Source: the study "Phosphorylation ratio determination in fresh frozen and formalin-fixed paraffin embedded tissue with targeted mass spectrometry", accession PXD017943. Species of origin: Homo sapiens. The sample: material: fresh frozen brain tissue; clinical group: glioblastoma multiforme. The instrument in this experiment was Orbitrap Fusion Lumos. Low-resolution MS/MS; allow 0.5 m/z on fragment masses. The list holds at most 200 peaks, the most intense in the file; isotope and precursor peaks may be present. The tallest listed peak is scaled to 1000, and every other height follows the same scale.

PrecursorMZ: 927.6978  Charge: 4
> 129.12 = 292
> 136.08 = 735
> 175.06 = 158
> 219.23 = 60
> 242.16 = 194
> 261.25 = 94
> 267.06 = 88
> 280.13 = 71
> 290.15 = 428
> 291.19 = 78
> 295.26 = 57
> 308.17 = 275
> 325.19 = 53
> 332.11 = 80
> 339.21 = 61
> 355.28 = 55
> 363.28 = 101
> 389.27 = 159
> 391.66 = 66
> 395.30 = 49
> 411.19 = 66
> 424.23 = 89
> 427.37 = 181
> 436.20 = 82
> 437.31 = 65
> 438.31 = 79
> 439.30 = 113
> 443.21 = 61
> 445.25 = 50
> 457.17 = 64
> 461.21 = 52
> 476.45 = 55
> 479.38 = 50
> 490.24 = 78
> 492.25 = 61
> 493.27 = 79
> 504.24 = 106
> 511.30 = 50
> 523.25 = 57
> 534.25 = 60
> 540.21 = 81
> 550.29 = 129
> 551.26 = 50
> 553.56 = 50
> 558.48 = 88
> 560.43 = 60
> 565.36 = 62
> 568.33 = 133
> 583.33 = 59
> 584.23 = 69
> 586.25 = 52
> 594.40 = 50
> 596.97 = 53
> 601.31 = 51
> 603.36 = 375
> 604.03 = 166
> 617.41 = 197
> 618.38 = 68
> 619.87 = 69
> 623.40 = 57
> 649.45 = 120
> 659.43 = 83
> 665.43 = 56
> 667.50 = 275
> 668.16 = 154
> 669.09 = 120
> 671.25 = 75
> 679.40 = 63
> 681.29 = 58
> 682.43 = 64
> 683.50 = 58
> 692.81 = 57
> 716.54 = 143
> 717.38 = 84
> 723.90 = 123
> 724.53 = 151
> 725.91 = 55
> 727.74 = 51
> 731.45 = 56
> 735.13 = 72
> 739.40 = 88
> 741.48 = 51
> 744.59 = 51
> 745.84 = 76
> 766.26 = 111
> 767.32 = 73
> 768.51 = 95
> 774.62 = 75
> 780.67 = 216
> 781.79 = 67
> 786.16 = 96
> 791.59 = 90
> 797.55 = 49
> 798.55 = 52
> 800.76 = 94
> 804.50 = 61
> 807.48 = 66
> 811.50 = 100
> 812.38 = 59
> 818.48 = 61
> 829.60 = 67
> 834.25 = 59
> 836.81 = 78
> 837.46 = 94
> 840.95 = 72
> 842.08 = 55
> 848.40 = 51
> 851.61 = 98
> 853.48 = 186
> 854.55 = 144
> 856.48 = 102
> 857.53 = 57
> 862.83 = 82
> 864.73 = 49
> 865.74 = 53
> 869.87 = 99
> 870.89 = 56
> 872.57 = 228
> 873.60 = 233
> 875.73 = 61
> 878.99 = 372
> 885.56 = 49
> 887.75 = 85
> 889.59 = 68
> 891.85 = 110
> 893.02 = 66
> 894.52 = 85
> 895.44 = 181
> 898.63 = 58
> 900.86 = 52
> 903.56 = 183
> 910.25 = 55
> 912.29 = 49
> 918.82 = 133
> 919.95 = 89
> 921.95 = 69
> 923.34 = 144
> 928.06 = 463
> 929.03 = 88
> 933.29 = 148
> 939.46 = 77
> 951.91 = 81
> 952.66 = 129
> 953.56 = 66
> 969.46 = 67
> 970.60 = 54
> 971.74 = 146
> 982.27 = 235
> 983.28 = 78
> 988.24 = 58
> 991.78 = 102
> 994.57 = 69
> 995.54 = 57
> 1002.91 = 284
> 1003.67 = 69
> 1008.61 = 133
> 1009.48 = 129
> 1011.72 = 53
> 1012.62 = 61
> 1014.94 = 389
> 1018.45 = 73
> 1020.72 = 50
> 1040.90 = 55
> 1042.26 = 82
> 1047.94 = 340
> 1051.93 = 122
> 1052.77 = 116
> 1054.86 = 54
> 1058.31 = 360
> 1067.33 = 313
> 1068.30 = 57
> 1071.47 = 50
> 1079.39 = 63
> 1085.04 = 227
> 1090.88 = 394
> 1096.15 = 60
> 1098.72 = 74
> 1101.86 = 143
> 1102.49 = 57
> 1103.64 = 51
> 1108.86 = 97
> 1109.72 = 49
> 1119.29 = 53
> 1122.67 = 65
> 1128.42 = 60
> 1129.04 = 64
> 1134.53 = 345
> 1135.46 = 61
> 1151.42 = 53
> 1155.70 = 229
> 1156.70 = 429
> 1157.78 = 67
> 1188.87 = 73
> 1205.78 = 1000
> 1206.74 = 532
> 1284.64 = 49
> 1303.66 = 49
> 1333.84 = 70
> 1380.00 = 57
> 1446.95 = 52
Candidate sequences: {"GSYMEVEDNRS(+79.97)QVETDDLILKPGVVHVIDVDR": "80%", "GSYMEVEDNRSQVET(+79.97)DDLILKPGVVHVIDVDR": "15%"}
Localization is not certain.
Observed mass: 3706.762 Da
Annotated peaks under the best match:
- y1+ +R, 175.06
- y2+ +D, 290.15
- y3+ +V, 389.27
- y4+ +D, 504.24
- y5+ +I, 617.41
- y6+ +V, 716.54
- y7+ +H, 853.48
- y7++, 427.37
- y11+, 1205.78
- y11++, 603.36
- y12+ +K, 1333.84
- y13+ +L, 1446.95
- y14++ +I, 780.67
- y18++, 1002.91
- y19++ +E, 1067.33
- y27+++, 1047.94
- y28+++ +E, 1090.88
- y29+++ +M, 1134.53
- b3+ +GSY, 308.17
- b4+ +M, 439.30
- b5+ +E, 568.33
- b5-H2O+, 550.29
- b17-H3PO4++, 969.46
- y12++ or b6+, 667.50
- y26+++ or y27-H3PO4+++, 1014.94
- y19-H2O++ or y28-H3PO4+++, 1058.31
- parent-H2O++++, 923.34
- Y immonium, 136.08
- b5-H2O+ M+1, 551.26
- y5+ M+1, 618.38
- y6+ M+1, 717.38
- y11+ M+1, 1206.74